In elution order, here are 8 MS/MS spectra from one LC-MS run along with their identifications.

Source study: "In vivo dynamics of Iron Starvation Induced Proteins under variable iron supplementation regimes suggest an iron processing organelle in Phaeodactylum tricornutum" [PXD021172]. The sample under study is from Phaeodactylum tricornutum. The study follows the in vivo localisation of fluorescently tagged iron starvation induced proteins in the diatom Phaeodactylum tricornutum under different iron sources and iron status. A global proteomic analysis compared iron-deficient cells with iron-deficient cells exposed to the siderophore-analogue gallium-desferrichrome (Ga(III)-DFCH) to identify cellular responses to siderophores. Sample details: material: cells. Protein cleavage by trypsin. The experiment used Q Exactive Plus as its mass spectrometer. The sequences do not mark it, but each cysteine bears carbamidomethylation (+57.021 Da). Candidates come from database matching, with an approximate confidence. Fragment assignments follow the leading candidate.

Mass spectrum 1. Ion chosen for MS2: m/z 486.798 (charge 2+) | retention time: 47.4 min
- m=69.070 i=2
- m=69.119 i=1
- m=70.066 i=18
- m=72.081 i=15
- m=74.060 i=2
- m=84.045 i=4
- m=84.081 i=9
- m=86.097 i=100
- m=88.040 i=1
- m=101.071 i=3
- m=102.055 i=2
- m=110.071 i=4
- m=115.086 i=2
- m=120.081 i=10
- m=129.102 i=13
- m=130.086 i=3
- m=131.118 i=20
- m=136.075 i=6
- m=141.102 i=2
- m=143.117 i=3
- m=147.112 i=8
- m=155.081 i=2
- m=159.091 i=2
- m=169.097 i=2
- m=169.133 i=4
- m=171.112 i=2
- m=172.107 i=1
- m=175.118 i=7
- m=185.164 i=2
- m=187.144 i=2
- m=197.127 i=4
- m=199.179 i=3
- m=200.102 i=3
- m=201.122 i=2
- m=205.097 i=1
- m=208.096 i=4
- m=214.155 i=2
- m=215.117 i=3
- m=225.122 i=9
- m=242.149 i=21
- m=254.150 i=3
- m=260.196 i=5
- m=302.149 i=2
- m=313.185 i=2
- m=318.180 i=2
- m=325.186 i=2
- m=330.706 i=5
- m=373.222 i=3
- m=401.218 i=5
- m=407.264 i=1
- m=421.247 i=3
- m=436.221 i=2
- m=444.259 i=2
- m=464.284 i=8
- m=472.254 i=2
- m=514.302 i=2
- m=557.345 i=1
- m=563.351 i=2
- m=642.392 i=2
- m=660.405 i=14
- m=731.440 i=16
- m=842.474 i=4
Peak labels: y(1) (147.112), y(2) (260.196), y(3) (407.264), y(4) (464.284), y(5) (563.351), y(6) (660.405), y(6) 2+ (330.706), y(7) (731.440), b(2) (242.149), b(3) (313.185), y(1)-H2O (129.102), y(1)-NH3 (130.086), y(8)-NH3 (842.474), b(2)-NH3 (225.122), a(2) (214.155), int(AP-CO) (141.102), int(AP) (169.097), int(PV-CO) (169.133), int(QA-CO) (172.107), int(PV) (197.127), int(QA) (200.102), int(GF) (205.097), int(PVG) (254.150), int(GFL) (318.180), int(APVG) (325.186), int(PVGF) (401.218), int(PVGFL) (514.302), imm(P) (70.066), imm(V) (72.081), imm(Q-NH3) (84.045), imm(K-NH3) (84.081), imm(L/I) (86.097), imm(Q) (101.071), imm(F) (120.081)
Candidate: LQAPVGFLK
Conf.: confident
PTMs: none
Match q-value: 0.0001
Measured neutral mass: 971.581 Da

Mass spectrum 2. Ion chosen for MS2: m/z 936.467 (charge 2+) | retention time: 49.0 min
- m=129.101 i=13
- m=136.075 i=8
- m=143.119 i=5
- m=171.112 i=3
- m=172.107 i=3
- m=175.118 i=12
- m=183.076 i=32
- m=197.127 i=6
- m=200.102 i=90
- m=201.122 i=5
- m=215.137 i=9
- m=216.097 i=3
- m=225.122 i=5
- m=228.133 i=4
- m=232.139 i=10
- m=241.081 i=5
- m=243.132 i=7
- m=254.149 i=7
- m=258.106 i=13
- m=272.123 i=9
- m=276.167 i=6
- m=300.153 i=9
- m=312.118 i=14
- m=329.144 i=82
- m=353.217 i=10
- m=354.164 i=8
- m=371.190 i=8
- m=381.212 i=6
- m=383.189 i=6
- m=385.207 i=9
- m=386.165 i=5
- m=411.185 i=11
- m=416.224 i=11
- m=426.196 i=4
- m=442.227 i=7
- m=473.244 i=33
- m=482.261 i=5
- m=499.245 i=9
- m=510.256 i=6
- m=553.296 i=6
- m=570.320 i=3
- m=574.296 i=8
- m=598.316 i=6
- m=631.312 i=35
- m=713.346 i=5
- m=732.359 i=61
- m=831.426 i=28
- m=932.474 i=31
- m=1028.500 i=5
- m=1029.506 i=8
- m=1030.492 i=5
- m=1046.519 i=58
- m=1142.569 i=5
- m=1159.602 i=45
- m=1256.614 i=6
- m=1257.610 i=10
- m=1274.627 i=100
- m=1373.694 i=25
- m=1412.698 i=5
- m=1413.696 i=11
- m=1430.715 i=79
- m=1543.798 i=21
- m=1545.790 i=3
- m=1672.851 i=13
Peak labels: y(1) (175.118), y(9) (1159.602), y(10) (1274.627), y(11) (1373.694), b(2) (258.106), b(3) (386.165), b(4) (499.245), b(5) (598.316), b(6) (713.346), y(9)-NH3 (1142.569), y(10)-H2O (1256.614), y(10)-NH3 (1257.610), b(2)-NH3 (241.081), a(5) (570.320), int(EQI) (371.190), imm(Y) (136.075)
Candidate: QEQIVDPYPDNWVLR
Conf.: fairly confident
PTMs: none
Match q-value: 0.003
Measured neutral mass: 1870.919 Da

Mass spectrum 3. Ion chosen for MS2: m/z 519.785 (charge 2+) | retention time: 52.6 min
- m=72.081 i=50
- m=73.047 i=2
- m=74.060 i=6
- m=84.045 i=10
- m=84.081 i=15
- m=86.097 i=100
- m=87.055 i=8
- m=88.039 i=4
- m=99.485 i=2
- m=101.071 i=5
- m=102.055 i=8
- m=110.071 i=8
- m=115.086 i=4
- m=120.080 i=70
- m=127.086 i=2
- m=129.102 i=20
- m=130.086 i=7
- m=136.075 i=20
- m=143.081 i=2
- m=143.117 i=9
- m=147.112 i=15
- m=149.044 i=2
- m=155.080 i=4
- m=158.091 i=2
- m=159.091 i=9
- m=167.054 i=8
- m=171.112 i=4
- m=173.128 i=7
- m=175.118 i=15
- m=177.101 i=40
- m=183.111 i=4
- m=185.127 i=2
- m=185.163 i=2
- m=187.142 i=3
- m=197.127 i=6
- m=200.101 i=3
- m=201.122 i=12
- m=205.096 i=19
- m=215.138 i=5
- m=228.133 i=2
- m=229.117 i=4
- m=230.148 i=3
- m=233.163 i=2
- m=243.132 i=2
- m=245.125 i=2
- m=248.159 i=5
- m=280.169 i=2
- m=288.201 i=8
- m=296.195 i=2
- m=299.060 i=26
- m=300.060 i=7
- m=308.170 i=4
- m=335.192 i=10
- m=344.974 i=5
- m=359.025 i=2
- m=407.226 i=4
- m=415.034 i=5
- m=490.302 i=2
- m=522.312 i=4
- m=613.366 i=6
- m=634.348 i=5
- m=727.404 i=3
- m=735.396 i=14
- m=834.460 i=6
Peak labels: y(1) (147.112), y(2) (248.159), y(3) (335.192), y(5) (634.348), y(6) (735.396), y(7) (834.460), b(2) (205.096), y(1)-H2O (129.102), y(1)-NH3 (130.086), y(2)-H2O (230.148), a(2) (177.101), int(VT-CO) (173.128), int(VT-H2O) (183.111), int(TI-CO) (187.142), int(TI-H2O) (197.127), int(VT) (201.122), int(TI) (215.138), imm(V) (72.081), imm(T) (74.060), imm(K-NH3) (84.081), imm(L/I) (86.097), imm(F) (120.080), imm(W) (159.091)
Candidate: GFVTIWSTK
Conf.: confident
PTMs: none
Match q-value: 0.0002
Measured neutral mass: 1037.555 Da

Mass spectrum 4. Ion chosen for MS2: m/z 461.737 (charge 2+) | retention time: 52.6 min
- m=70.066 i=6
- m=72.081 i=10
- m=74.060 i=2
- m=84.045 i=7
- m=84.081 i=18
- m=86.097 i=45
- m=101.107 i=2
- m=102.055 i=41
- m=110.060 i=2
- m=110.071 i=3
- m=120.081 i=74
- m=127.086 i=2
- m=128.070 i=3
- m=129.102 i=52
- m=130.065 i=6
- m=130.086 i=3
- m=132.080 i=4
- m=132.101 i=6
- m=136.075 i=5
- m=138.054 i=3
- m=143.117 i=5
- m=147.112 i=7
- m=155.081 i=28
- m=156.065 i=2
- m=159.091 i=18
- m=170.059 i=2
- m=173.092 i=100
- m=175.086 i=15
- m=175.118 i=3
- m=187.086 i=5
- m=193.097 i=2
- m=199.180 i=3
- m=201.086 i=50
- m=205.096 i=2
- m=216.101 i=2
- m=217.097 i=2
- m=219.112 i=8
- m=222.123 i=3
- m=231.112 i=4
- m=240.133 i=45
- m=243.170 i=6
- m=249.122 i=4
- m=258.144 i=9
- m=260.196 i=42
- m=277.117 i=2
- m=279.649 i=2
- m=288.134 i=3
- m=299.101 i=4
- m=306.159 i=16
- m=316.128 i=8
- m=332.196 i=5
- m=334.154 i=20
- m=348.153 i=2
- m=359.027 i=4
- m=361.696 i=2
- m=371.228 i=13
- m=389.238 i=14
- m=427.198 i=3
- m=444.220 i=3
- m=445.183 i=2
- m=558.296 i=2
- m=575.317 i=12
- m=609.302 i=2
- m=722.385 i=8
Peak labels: y(1) (132.101), y(2) (260.196), y(3) (389.238), y(4) (575.317), y(5) (722.385), y(5) 2+ (361.696), b(2) (201.086), b(3) (348.153), y(2)-NH3 (243.170), y(3)-H2O (371.228), y(4)-NH3 (558.296), y(4)-NH3 2+ (279.649), a(2) (173.092), int(EK-H2O) (240.133), int(EF-CO) (249.122), int(EK) (258.144), int(EF) (277.117), int(WE-CO) (288.134), int(FW-CO) (306.159), int(WE) (316.128), int(FW) (334.154), int(WEK) (444.220), imm(E-H2O) (84.045), imm(K-NH3) (84.081), imm(L/I) (86.097), imm(K) (101.107), imm(E) (102.055), imm(F) (120.081), imm(W) (159.091)
Candidate: AEFWEKL
Conf.: confident
PTMs: none
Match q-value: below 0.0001
Measured neutral mass: 921.459 Da

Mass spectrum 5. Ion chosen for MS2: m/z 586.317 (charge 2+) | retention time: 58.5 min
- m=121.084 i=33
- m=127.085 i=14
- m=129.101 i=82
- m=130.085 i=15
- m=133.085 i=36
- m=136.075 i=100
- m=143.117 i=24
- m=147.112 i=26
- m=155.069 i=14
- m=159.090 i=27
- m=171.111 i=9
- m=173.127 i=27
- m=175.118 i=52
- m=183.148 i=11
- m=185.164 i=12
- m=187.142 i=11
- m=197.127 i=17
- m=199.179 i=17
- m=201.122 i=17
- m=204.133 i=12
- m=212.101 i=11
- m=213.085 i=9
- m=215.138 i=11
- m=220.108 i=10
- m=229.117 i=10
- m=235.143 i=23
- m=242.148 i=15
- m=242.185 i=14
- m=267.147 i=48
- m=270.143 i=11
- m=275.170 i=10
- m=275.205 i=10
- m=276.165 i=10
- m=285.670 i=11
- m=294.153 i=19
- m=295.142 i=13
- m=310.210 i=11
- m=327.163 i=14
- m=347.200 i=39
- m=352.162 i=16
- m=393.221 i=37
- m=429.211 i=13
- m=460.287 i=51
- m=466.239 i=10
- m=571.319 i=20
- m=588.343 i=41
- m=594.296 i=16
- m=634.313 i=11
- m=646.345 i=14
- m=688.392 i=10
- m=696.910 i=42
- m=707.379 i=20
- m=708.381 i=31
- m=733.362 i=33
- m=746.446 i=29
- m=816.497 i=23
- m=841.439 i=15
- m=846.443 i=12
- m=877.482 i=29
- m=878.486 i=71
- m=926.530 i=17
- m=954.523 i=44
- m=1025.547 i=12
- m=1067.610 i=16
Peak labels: y(1) (175.118), y(3) (466.239), y(4) (594.296), y(5) (707.379), y(7) (877.482), b(2) (295.142), b(3) (352.162), a(2) (267.147), imm(Y) (136.075)
Candidate: FFGLLQQYR
Conf.: confident
PTMs: none
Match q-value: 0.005
Measured neutral mass: 1170.619 Da

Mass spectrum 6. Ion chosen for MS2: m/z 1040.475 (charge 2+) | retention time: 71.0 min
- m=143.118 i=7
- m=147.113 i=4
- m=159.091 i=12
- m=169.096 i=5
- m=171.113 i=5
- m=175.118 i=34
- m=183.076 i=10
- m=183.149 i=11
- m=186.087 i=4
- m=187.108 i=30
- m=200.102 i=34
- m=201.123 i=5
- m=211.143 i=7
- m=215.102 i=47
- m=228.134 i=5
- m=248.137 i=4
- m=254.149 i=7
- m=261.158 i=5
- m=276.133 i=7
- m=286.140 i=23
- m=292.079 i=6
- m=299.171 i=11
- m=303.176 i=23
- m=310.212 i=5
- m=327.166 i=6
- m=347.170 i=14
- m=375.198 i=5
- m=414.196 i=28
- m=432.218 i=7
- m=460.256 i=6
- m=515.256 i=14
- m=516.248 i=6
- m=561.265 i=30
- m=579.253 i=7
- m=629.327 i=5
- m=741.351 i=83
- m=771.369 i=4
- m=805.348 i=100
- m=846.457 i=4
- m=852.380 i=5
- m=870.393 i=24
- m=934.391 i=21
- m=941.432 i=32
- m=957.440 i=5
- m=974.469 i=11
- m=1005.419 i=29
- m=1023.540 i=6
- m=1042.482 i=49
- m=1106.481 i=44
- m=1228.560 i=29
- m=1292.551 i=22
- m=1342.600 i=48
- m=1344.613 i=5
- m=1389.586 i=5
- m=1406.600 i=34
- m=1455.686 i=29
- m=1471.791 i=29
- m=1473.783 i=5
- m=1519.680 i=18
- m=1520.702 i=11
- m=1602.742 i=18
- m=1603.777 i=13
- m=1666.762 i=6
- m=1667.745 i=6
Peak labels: y(1) (175.118), y(2) (303.176), y(3) (432.218), y(4) (579.253), y(6) (805.348), y(7) (934.391), y(8) (1005.419), y(9) (1106.481), y(10) (1292.551), y(11) (1406.600), y(12) (1519.680), y(13) (1666.762), b(2) (215.102), b(3) (286.140), b(4) (414.196), b(5) (561.265), b(8) (974.469), y(4)-CH4SO (515.256), y(6)-CH4SO (741.351), y(7)-CH4SO (870.393), y(8)-CH4SO (941.432), y(9)-CH4SO (1042.482), y(10)-CH4SO (1228.560), y(11)-CH4SO (1342.600), y(12)-CH4SO (1455.686), y(13)-CH4SO (1602.742), b(7)-NH3 (771.369), b(8)-NH3 (957.440), a(2) (187.108), int(VA-CO) (143.118), int(VA) (171.113), int(AQ) (200.102), int(LN) (228.134), int(QF-CO) (248.137), int(FL) (261.158), int(QF) (276.133), int(VAQ) (299.171), int(AQF) (347.170), int(AQFL) (460.256), imm(W) (159.091)
Candidate: DVAQFLNWTAEPEM(ox)EQR
Conf.: confident
PTMs: oxidation on M14
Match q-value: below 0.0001
Measured neutral mass: 2078.935 Da

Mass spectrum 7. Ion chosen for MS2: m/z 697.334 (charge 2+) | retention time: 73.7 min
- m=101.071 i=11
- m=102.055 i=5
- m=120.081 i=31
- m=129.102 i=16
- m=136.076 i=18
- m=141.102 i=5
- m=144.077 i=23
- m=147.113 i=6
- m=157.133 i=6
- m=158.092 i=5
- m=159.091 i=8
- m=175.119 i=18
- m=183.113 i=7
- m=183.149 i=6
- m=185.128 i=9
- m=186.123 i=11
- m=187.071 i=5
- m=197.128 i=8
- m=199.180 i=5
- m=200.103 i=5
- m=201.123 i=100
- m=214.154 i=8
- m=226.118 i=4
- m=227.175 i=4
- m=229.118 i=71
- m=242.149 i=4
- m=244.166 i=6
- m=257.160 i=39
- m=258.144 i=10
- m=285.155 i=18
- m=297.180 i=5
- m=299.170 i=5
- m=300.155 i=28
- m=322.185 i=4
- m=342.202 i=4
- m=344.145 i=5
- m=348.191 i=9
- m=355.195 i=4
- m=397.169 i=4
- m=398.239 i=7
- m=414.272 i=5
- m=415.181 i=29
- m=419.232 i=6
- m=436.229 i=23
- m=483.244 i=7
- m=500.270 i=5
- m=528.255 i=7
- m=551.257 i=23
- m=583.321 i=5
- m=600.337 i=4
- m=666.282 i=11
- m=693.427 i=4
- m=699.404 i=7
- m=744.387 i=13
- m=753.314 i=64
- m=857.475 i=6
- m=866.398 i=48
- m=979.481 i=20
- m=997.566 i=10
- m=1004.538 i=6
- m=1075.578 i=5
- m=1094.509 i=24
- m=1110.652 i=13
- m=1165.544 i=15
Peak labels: y(1) (175.119), y(2) (322.185), y(3) (436.229), y(4) (551.257), y(5) (666.282), y(6) (753.314), y(7) (866.398), y(8) (979.481), y(9) (1094.509), y(10) (1165.544), b(2) (229.118), b(3) (300.155), b(4) (415.181), y(1)-NH3 (158.092), b(4)-H2O (397.169), a(2) (201.123), int(LA-CO) (157.133), int(LA) (185.128), int(AD) (187.071), int(LL-CO) (199.180), int(LL) (227.175), int(DLL) (342.202), imm(F) (120.081)
Candidate: DLADLLSDDNFR
Conf.: confident
PTMs: none
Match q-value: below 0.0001
Measured neutral mass: 1392.653 Da

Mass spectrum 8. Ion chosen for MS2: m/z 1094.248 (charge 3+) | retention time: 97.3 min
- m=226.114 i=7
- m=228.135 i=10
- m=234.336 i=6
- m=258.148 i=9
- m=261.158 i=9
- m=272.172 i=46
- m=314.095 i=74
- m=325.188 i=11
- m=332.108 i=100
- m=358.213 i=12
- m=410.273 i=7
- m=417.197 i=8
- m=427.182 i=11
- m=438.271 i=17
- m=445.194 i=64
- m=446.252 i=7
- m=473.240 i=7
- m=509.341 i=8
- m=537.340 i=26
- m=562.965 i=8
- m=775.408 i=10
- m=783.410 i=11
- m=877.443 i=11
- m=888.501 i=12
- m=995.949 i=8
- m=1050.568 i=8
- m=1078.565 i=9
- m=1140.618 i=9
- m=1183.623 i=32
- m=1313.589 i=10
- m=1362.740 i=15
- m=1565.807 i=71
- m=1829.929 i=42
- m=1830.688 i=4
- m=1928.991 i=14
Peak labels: y(2) (272.172), y(6) (775.408), y(7) (888.501), y(13) (1565.807), y(13) 2+ (783.410), y(15) (1829.929), y(16) (1928.991), y(19) 2+ (1078.565), y(21) 2+ (1183.623), b(3) (332.108), b(4) (445.194), b(3)-H2O (314.095), b(4)-H2O (427.182), a(4) (417.197), int(LN) (228.135), int(LF) (261.158), int(PLGG) (325.188), int(PLF) (358.213), int(PLGGI) (438.271), int(PLGGIV) (537.340)
Candidate: DSEILPLFPLGGIVYTPNSEHILNIFEPR
Conf.: fairly confident
PTMs: none
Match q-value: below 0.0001
Measured neutral mass: 3279.722 Da